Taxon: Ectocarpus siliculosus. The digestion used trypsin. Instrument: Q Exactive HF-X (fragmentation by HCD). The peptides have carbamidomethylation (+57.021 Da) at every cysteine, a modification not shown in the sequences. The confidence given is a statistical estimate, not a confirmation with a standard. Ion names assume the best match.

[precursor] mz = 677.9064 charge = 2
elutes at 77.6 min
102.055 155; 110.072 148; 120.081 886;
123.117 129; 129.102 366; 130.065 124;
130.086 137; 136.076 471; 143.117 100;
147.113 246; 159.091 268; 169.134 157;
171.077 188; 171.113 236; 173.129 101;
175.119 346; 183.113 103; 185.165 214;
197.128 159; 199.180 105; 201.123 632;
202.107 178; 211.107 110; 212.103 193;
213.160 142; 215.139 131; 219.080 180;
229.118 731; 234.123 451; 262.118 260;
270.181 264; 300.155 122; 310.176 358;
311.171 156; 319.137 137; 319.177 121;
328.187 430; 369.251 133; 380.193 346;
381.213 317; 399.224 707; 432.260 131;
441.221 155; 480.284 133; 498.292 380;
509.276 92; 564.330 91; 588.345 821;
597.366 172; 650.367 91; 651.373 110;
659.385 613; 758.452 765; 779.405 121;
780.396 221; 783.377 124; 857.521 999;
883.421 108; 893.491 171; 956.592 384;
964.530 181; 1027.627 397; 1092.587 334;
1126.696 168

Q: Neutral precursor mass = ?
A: In daltons, 1353.798, from (m/z − 1.00728) × 2.

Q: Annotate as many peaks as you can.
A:
175.119: y1
432.260: y4
588.345: y6
659.385: y7
758.452: y8
857.521: y9
956.592: y10
1027.627: y11
1126.696: y12
229.118: b2
328.187: b3
399.224: b4
498.292: b5
597.366: b6
211.107: b2-H2O
310.176: b3-H2O
381.213: b4-H2O
480.284: b5-H2O
102.055: a1
201.123: a2
143.117: VA-CO internal
171.113: VA internal
185.165: VI-CO internal
213.160: VI internal
270.181: VVA internal
369.251: VVAV internal

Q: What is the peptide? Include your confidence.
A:
- EVVAVVVAGVIGSR, 0.99